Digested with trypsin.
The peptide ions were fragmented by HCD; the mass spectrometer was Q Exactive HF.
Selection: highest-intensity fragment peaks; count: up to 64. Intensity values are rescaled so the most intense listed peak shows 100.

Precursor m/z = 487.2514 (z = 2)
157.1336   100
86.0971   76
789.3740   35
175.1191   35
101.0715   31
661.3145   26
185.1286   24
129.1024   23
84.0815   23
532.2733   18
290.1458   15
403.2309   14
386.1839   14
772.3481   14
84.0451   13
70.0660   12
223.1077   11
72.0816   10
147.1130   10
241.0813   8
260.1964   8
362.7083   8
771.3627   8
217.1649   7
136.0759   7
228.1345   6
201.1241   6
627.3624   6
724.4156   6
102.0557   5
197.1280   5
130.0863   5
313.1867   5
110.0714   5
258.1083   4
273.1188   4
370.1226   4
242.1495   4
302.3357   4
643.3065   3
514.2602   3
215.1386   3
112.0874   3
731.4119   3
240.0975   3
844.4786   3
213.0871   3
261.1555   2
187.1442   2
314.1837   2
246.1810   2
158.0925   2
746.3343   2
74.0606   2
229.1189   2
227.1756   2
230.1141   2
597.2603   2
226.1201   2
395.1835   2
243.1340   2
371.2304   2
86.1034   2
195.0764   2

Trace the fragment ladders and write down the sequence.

The neutral mass is 972.488 Da for the 2+ precursor at m/z 487.2514.

The y-ion series, read from the C-terminus, with a start of 19.018 (water plus a proton):
y1 175.1191: +156.1013 = R
y2 290.1458: +115.0267 = D
y3 403.2309: +113.0851 = L/I
y4 532.2733: +129.0424 = E
y5 661.3145: +129.0412 = E
y6 789.3740: +128.0595 = Q
Step from the last y ion to MH+: 184.12 = perhaps A + L/I (order unknown)

The b-ion series, read from the N-terminus, with a start of 1.007 (one proton):
b2 185.1286: +184.1213 = perhaps A + L/I (order unknown)
b3 313.1867: +128.0581 = Q

Partial sequence: {184.1213}QEELDR. Read L as L or I.

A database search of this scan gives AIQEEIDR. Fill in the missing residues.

Gap 184.1213 -> AI (184.121)
Calculated mass 972.488 Da; observed 972.488 Da.

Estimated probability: 99%
Peak identities: 175.1191 y1, 290.1458 y2, 403.2309 y3, 532.2733 y4, 661.3145 y5, 789.3740 y6, 185.1286 b2, 313.1867 b3, 158.0925 y1-NH3, 273.1188 y2-NH3, 514.2602 y4-H2O, 643.3065 y5-H2O, 771.3627 y6-H2O, 772.3481 y6-NH3, 386.1839 y6-H2O^2, 157.1336 a2, 201.1241 int ID-CO, 215.1386 int EI-CO, 229.1189 int ID, 230.1141 int QE-CO, 240.0975 int QE-H2O, 242.1495 int IQ, 243.1340 int EI, 258.1083 int QE, 84.0451 imm(E-H2O), 86.0971 imm(L/I), 101.0715 imm(Q), 102.0557 imm(E), 112.0874 imm(R-NH3)